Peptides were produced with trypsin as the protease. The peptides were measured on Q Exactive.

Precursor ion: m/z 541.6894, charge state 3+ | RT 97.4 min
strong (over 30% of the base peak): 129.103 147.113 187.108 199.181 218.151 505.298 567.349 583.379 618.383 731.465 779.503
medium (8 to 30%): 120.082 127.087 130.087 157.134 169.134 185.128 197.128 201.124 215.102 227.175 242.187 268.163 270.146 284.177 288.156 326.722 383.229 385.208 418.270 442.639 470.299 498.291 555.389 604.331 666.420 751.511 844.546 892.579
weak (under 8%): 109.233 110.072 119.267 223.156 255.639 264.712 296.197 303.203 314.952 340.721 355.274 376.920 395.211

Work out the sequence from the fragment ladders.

From precursor m/z 541.6894 and charge 3+, the neutral mass comes to 1622.046 Da.

y-ion series, C-terminus onward, starting at 19.018 (water plus a proton):
y1 147.113: +128.095 = K
y2 218.151: +71.038 = A
y4 418.270: +200.119 = tentatively L/I + S, or T + V, order unknown
y5 505.298: +87.028 = S
y6 618.383: +113.085 = L/I
y7 731.465: +113.082 = L/I
y8 844.546: +113.081 = L/I
Last y ion to whole peptide (MH+): 778.51 = an unassigned stretch

The b series is read from the N-terminus and starts from a proton (1.007):
b2 242.187: +241.180 = tentatively K + L/I, order unknown
b3 355.274: +113.087 = L/I
b4 470.299: +115.025 = D
b5 583.379: +113.080 = L/I
b7 779.503: +196.124 = tentatively P + V, order unknown
b8 892.579: +113.076 = L/I

Reading, N- to C-terminus: [241.180]LDL[196.124]LLLS[200.119]AK (unresolved stretches are given as masses). Any L could be I.

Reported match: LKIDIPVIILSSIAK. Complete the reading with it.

LK accounts for the 241.180 gap (calc. 241.179).
PV accounts for the 196.124 gap (calc. 196.121).
SI accounts for the 200.119 gap (calc. 200.116).
Its calculated mass is 1622.038 Da, and the precursor gives 1622.046.

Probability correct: 0.99
Ions assigned:
mz,ion
129.103,y(1)-H2O
130.087,y(1)-NH3
147.113,y(1)
157.134,internal IA-CO
169.134,b(3)-H2O++
185.128,internal IA
197.128,internal PV
199.181,internal II-CO
201.124,y(2)-NH3
218.151,y(2)
227.175,internal II
242.187,b(2)
270.146,internal LSS-H2O
288.156,internal LSS
340.721,b(6)++
355.274,b(3)
418.270,y(4)
470.299,b(4)
505.298,y(5)
555.389,a(5)
583.379,b(5)
618.383,y(6)
731.465,y(7)
751.511,a(7)
779.503,b(7)
844.546,y(8)
892.579,b(8)